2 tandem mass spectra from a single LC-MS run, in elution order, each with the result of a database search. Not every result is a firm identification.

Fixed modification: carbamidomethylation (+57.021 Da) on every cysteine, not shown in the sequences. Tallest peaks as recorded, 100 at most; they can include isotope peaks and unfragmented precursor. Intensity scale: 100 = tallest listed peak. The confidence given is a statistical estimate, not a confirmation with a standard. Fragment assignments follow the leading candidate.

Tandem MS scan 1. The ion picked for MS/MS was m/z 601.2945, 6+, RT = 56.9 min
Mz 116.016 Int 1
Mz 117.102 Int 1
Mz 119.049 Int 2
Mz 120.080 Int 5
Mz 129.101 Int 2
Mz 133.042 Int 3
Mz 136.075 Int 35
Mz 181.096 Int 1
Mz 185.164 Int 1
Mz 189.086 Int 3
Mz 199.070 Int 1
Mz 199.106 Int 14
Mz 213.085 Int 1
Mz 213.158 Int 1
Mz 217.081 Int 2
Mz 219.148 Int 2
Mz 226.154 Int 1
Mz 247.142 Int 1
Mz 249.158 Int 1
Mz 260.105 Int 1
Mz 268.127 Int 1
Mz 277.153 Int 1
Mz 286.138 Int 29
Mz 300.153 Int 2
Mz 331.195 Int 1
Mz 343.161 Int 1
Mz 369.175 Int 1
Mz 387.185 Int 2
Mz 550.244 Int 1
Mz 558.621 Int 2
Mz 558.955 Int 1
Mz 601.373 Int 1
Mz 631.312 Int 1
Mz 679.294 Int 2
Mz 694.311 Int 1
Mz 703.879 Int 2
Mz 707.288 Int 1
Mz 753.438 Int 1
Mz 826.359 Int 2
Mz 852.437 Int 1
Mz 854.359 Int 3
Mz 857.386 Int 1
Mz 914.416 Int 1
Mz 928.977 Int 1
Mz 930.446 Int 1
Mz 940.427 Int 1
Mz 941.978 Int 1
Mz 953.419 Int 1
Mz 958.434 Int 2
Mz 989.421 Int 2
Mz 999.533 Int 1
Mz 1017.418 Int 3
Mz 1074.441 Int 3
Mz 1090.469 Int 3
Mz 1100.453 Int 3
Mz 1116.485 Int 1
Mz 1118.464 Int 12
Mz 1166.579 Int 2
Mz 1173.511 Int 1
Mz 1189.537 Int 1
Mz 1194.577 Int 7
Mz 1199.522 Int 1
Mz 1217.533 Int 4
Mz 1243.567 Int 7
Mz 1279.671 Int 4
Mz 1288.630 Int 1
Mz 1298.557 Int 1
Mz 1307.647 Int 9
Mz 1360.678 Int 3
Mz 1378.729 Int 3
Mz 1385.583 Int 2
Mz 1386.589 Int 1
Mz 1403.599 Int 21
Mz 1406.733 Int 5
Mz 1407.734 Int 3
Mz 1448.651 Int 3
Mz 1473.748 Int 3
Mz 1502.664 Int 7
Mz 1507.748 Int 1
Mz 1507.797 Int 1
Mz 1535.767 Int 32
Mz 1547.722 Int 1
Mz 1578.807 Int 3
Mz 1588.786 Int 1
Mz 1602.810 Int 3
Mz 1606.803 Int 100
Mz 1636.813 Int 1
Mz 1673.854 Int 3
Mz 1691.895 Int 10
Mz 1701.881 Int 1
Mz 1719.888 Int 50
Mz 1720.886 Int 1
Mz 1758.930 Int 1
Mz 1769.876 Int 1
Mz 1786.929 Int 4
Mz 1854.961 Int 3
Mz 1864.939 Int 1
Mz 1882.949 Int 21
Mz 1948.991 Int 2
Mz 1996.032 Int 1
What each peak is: no ion series assigned
Call: unknown

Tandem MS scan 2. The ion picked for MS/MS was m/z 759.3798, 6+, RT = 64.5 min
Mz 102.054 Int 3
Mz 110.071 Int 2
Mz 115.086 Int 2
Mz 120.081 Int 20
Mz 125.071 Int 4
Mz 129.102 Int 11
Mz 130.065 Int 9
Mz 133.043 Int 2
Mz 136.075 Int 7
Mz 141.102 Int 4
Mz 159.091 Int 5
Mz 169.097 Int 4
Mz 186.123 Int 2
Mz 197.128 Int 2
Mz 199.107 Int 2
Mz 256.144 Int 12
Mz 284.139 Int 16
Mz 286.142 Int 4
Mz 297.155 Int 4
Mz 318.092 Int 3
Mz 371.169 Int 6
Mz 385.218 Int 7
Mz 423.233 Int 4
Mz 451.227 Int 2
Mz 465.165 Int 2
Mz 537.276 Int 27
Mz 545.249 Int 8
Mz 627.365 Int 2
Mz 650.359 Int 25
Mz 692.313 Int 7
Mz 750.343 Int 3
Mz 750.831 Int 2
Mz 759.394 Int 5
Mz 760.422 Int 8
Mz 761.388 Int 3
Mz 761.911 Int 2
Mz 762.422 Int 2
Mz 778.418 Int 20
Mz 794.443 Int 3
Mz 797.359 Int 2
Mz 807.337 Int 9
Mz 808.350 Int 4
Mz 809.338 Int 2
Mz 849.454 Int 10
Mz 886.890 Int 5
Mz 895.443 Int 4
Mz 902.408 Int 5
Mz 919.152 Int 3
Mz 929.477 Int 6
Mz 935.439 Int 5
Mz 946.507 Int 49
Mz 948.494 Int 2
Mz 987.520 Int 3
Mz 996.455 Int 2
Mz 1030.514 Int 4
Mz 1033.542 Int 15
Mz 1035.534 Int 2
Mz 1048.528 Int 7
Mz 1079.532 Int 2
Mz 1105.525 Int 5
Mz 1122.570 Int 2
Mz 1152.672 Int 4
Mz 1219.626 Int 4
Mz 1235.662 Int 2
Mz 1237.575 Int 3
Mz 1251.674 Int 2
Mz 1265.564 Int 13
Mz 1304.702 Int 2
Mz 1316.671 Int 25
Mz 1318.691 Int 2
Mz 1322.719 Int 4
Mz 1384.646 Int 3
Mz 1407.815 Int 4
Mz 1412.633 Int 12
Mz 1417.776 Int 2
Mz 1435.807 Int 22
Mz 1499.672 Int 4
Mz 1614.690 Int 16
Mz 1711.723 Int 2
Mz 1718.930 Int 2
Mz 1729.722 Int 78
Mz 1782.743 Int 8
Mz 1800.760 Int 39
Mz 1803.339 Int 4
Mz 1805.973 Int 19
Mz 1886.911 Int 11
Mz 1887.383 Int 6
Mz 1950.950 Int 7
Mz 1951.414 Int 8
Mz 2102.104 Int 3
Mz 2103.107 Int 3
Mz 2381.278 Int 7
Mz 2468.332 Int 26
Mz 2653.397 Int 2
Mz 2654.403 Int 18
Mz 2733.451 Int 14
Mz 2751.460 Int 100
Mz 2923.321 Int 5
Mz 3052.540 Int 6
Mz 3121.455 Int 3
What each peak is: no ion series assigned
Call: no confident match

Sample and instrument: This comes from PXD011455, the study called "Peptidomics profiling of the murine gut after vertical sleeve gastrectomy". The specimen is from Mus musculus. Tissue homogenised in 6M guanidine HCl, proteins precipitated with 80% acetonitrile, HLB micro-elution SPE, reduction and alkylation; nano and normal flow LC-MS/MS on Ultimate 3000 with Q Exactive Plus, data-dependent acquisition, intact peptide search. The sample: extract: 80% acetonitrile supernatant, HLB solid phase extraction, reduced and alkylated peptides. Keep in mind that nobody digested this sample with a protease before measuring it.